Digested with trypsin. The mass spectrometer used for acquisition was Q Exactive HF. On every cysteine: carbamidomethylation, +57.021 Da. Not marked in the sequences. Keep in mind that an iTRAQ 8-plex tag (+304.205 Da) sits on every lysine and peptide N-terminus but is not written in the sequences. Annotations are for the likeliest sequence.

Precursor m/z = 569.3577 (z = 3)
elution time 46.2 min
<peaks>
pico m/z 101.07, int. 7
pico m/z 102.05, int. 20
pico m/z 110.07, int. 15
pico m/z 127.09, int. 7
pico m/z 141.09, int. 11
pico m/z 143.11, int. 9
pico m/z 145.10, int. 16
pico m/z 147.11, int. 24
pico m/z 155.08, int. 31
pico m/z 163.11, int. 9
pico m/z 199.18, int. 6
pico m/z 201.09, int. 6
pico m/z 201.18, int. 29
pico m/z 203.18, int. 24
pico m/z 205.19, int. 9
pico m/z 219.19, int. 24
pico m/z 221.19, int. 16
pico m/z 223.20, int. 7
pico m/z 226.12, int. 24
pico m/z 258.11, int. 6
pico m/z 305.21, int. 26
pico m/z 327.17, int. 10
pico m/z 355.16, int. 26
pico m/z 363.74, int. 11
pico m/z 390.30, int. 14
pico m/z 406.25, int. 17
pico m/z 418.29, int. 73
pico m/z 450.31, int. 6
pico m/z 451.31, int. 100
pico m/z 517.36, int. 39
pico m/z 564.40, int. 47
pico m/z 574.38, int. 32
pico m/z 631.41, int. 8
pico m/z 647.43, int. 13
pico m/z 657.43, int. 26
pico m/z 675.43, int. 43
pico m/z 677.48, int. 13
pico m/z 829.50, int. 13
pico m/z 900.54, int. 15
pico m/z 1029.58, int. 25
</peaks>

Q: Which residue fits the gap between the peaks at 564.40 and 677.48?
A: That is a gap of 113.08, so it matches leucine or isoleucine (L/I) (residue mass 113.08).

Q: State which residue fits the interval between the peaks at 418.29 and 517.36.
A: gap=99.07; residue=valine (V); residue mass=99.07

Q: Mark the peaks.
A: 102.05 [immonium E], 127.09 [internal PG-CO], 155.08 [internal PG], 201.09 [internal AE], 226.12 [internal PGA], 258.11 [internal GAE], 305.21 [intact tag], 327.17 [internal TPGA], 355.16 [internal PGAE], 390.30 [a(1)], 418.29 [b(1)], 451.31 [y(1)], 517.36 [b(2)], 564.40 [y(2)], 574.38 [b(3)], 675.43 [b(4)], 677.48 [y(3)], 829.50 [b(6)], 900.54 [b(7)], 1029.58 [b(8)]

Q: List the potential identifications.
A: LVGTPGAELLK 99%

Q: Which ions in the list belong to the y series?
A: y1, y2 and y3.

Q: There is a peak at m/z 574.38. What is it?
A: Ion: b(3). m/z: 574.38. Corresponds to the first 3 residues (LVG), charge 1+.

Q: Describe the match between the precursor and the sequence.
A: The calculated m/z is 569.3606, so the error is -5.1 ppm.